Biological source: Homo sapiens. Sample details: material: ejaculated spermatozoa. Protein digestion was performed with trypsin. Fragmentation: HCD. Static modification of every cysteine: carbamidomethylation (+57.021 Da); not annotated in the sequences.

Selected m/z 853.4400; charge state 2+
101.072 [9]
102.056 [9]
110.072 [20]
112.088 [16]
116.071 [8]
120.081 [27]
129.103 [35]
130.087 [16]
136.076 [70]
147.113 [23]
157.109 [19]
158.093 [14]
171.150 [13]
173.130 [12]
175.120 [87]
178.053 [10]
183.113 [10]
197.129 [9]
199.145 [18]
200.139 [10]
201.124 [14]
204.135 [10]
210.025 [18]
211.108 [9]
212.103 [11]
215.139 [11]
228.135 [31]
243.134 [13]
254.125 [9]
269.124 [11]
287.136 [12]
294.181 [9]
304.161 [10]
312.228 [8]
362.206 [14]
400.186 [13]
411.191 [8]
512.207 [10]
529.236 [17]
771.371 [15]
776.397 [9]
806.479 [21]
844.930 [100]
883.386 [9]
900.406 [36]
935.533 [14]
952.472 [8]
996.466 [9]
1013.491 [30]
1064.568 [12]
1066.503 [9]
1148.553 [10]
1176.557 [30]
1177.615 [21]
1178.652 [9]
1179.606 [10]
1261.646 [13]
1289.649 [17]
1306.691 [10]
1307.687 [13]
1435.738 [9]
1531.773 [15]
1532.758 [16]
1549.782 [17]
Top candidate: RNEELEELYLLER (0.99)
Mass error: -1.7 ppm; Backbone bonds with an ion: 12 of 12; Source protein: Dynein axonemal intermediate chain 7 (DNAI7, Q6TDU7); Position in protein: 65-77; Observed mass: 1704.865 Da
Fragment assignments: 175.12 is y(1), 304.16 is y(2), 806.48 is y(6), 935.53 is y(7), 1064.57 is y(8), 1306.69 is y(10), 1435.74 is y(11), 1549.78 is y(12), 529.24 is b(4), 771.37 is b(6), 900.41 is b(7), 1013.49 is b(8), 1176.56 is b(9), 1289.65 is b(10), 1531.77 is b(12), 157.11 is y(1)-H2O, 158.09 is y(1)-NH3, 287.14 is y(2)-NH3, 1532.76 is y(12)-NH3, 254.13 is b(2)-NH3, 512.21 is b(4)-NH3, 883.39 is b(7)-NH3, 996.47 is b(8)-NH3, 1261.65 is a(10), 844.93 is precursor-NH3++, 215.14 is int(EL-CO), 243.13 is int(EL), 102.06 is E immonium, 112.09 is R-NH3 immonium, 136.08 is Y immonium, 1307.69 is y(10) isotope